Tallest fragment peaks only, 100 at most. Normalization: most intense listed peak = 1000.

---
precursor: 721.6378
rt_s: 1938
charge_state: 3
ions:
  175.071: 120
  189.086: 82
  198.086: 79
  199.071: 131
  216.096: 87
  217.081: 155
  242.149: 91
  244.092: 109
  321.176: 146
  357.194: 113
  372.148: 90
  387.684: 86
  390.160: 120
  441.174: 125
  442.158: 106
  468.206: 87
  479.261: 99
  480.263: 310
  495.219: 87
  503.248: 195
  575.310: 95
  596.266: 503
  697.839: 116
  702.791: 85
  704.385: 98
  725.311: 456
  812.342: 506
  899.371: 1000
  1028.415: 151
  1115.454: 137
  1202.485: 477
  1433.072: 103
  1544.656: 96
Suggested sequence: SSSQLGGNTESSESSETC(pam)SSK 90%
Mods: propionamide on C18 | Molecular formula: C81H135N25O42S | Theoretical neutral mass: 2161.8917 Da | Intensity explained: 76% | Bonds covered: 12 of 20 | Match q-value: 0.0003 | Protein's organism: Mus musculus | Observed mass: 2161.892 Da | Order not fixed by the main ion series: S3-Q4, G6-E10, S19-K21
Ions assigned: 899.371 [y8], 812.342 [y7], 596.266 [y5], 1202.485 [y11], 725.311 [y6], 503.248 [b5], 217.081 [ES internal], 1028.415 [y9], 321.176 [y3], 1115.454 [y10], 199.071 [ES-18 internal], 390.160 [b4], 175.071 [b2], 244.092 [b3-18], 242.149 [QL internal], 372.148 [b4-18], 495.219 [y4], 216.096 [SQ internal], 189.086 [ES-28 internal], 198.086 [SQ-18 internal]

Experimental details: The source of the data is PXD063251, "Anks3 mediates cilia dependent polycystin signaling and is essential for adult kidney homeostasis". Species of origin: Mus musculus. Experimental condition: strain: Pkd1 flox/flox; Pax8rtTA; TetOCre; material: primary kidney cell culture; extract: anti-Anks3 immunoprecipitate, 75 kDa gel band. Proteins were cut into peptides with trypsin. Instrument used: Q Exactive Plus.